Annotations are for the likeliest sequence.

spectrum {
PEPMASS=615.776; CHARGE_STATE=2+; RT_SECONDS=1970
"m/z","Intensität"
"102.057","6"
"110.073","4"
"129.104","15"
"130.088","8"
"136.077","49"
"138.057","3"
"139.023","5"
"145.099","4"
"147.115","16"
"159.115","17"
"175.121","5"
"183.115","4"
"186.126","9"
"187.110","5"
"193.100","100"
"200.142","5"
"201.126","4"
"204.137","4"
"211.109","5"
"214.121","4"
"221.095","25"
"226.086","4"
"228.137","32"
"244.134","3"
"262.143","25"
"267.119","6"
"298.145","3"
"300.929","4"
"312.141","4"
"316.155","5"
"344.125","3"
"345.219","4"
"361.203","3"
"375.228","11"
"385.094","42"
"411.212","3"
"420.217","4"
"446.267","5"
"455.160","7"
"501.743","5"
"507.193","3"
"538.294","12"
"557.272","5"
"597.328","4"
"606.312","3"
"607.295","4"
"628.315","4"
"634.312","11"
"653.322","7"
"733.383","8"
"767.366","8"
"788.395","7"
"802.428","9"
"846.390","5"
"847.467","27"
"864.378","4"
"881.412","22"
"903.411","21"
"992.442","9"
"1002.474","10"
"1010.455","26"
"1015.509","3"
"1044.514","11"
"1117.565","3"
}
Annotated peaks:
E immonium: 102.057
y1-18: 129.104
y1-17: 130.088
Y immonium: 136.077
y1: 147.115
a2: 193.100
b2: 221.095
y2-18: 244.134
y2: 262.143
int NND: 344.125
y3: 375.228
int NNDY: 507.193
y4: 538.294
y5: 653.322
y6: 767.366
y7-17: 864.378
y7: 881.412
y8-18: 992.442
y8: 1010.455
Best candidate: GYENNDYIDK - near certain
PTMs: none
Elemental formula: C53H75N13O21
Explained intensity: 51%
Cleavages seen: 8 of 9
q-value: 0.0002
From protein: Dephospho-CoA kinase (coaE, A0AB35FXK6)
Taxon: Leuconostoc gelidum
Observed mass: 1229.537 Da

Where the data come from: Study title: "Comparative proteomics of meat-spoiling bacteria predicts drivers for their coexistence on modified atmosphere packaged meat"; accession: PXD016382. Experimental condition: material: bacterial cells; medium: meat simulation medium; time: exponential growth phase. Proteolysis: trypsin. Fragmentation was carried out by HCD, with Q Exactive HF-X as the instrument.